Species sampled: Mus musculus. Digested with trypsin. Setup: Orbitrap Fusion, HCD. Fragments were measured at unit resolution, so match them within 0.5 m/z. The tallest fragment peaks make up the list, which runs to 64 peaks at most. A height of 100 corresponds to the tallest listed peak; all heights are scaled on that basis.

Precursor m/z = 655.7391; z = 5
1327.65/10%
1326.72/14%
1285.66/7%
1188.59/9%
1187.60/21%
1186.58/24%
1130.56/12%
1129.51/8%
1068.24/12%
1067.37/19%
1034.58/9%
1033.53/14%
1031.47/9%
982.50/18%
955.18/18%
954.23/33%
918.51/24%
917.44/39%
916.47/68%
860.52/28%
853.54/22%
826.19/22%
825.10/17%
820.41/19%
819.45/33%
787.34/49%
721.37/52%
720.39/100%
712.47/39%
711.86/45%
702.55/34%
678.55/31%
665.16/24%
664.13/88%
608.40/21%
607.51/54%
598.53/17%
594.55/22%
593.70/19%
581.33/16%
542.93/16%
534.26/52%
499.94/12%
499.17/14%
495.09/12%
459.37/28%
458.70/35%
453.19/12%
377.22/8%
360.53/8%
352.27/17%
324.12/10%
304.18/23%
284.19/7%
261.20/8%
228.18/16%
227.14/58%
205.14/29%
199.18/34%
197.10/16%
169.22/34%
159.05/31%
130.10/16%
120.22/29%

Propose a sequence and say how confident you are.
RIHNPLEHSELPGKQGLPEPEPVWTEER (99%)

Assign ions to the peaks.
304.18 = y2, 534.26 = y4, 720.39 = y5, 360.53 = y5²⁺, 819.45 = y6, 916.47 = y7, 458.70 = y7²⁺, 1031.47 = y18²⁺, 261.20 = b4²⁺, 860.52 = b7, 542.93 = b9²⁺, 607.51 = b10²⁺, 1326.72 = b11, 664.13 = b11²⁺, 712.47 = b12²⁺, 954.23 = b17²⁺, 1067.37 = b19²⁺, 711.86 = b19³⁺, 787.34 = b21³⁺, 825.10 = y14-H2O²⁺, 1130.56 = y20-H2O²⁺, 159.05 = immonium W, 721.37 = y5 M+1, 820.41 = y6 M+1, 917.44 = y7 M+1, 1327.65 = b11 M+1

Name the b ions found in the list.
b4, b7, b9, b10, b11, b12, b17, b19 and b21.

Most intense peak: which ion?
m/z 720.39 is due to y5, that is, the last 5 residues (WTEER), charge 1+.

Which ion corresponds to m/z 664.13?
The ion at m/z 664.13 is b11²⁺, corresponding to the first 11 residues (RIHNPLEHSEL), charge 2+.